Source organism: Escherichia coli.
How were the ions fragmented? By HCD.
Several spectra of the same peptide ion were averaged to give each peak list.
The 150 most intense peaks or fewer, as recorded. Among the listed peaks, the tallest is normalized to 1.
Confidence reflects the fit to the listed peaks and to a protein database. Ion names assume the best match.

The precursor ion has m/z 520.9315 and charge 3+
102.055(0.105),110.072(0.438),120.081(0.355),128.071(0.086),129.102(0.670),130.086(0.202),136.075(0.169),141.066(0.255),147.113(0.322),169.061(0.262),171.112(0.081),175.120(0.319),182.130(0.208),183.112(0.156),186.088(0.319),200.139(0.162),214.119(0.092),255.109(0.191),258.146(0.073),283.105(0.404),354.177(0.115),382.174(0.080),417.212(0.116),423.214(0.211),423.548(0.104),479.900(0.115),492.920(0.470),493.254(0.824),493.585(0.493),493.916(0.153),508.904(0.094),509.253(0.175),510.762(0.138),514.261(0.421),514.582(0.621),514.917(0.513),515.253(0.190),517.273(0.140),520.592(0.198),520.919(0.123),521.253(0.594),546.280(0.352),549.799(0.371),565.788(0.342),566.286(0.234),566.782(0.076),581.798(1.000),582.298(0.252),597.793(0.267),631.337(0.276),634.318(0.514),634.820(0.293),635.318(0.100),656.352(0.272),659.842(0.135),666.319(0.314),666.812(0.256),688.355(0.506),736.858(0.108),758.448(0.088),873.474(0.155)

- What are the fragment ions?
  y1 +K at 147.113 | y4 +NQQ at 517.273 | y6 +KI at 758.448 | y7 +D at 873.474 | y8^2 +M[+15.9949] at 510.762 | y9^2 +A at 546.280 | y10^2 +A at 581.798 | y11^2 +V at 631.337 | y12^2 +G at 659.842 | y13^2 +G at 688.355 | b2 +AN at 186.088 | y1-H2O at 129.102 | y1-NH3 at 130.086 | y2-NH3 at 258.146 | y10-CH4SO^2 at 549.799 | y13-CH4SO^2 at 656.352 | y14-NH3^2 at 736.858 | b2-NH3 at 169.061 | b4-NH3 at 283.105 | b5-NH3 at 382.174 | internal GGV at 214.119 | y10^2+i at 582.298

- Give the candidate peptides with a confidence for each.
  #1 ANGGVAAM[+15.9949]DKINQQK - very strong, 99%